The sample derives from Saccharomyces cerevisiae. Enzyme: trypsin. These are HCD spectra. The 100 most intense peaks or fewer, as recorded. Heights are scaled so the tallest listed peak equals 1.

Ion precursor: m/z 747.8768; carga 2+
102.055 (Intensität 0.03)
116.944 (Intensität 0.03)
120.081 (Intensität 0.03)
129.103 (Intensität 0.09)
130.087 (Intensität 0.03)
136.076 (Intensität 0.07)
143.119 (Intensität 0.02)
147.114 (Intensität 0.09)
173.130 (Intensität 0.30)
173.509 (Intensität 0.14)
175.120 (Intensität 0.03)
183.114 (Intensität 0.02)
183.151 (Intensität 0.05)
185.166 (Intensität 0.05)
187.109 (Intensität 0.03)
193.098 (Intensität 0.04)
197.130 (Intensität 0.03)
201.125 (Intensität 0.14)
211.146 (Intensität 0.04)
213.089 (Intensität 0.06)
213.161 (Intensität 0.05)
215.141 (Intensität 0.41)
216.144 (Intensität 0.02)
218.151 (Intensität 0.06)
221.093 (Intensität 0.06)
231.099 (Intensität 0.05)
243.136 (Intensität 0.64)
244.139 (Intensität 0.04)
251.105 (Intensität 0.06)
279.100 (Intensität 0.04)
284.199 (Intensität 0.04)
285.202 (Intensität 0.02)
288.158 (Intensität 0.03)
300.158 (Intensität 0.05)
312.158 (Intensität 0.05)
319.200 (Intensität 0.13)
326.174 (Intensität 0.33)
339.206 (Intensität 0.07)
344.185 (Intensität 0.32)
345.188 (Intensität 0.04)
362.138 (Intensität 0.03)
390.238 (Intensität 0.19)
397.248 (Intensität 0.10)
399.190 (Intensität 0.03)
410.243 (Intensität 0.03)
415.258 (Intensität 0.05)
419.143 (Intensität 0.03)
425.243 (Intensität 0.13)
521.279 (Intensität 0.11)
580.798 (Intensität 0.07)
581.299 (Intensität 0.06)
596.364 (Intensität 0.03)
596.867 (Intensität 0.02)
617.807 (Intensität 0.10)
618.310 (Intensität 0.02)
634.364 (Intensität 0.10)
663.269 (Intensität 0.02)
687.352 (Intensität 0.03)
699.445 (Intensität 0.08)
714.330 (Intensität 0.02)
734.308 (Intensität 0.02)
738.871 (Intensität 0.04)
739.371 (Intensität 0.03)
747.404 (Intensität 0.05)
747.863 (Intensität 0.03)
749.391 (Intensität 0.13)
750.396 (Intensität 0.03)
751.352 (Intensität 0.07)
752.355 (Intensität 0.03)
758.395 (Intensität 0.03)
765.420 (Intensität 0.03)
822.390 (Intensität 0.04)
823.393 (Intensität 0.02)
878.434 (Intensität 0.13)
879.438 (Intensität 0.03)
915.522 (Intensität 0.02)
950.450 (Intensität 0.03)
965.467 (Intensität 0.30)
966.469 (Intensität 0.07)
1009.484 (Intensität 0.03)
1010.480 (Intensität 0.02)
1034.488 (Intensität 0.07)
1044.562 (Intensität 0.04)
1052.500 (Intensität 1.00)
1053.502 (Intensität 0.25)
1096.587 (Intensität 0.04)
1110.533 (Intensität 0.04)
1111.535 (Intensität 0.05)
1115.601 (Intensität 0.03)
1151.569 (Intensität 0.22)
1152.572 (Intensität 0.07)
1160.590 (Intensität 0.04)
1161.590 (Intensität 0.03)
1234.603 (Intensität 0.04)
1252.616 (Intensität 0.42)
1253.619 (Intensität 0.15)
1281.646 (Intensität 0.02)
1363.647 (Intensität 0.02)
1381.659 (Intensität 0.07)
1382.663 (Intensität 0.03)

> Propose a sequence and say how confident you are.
{"IETVSSEDLMATAK": "99%"}

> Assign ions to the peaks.
1052.500 y(10), 243.136 b(2), 1252.616 y(12), 215.141 a(2), 326.174 b(3)-H2O, 344.185 b(3), 965.467 y(9), 1053.502 y(10) 13C, 1151.569 y(11), 390.238 y(4), 1253.619 y(12) 13C, 201.125 y(2)-NH3, 319.200 y(3), 878.434 y(8), 425.243 b(4)-H2O, 521.279 y(5), 617.807 y(12)-H2O++, 634.364 y(6), 147.114 y(1), 129.103 y(1)-H2O, 1152.572 y(11) 13C, 966.469 y(9) 13C, 1034.488 y(10)-H2O, 1381.659 y(13), 218.151 y(2), 213.089 int(ET-H2O), 231.099 int(ET), 738.871 prec-H2O++, 1234.603 y(12)-H2O, 345.188 b(3) 13C, 244.139 b(2) 13C, 130.087 y(1)-NH3, 288.158 int(TVS), 879.438 y(8) 13C, 1382.663 y(13) 13C, 739.371 prec-H2O++ 13C, 102.055 imm(E), 419.143 int(SSED), 187.109 int(VS), 618.310 y(12)-H2O++ 13C, 1363.647 y(13)-H2O, 216.144 a(2) 13C

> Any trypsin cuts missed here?
No missed cleavages.

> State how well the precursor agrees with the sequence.
The calculated m/z comes out at 747.8714, for an error of +7.2 ppm.

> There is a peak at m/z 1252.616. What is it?
m/z 1252.616 is y(12): the last 12 residues (TVSSEDLMATAK), charge 1+.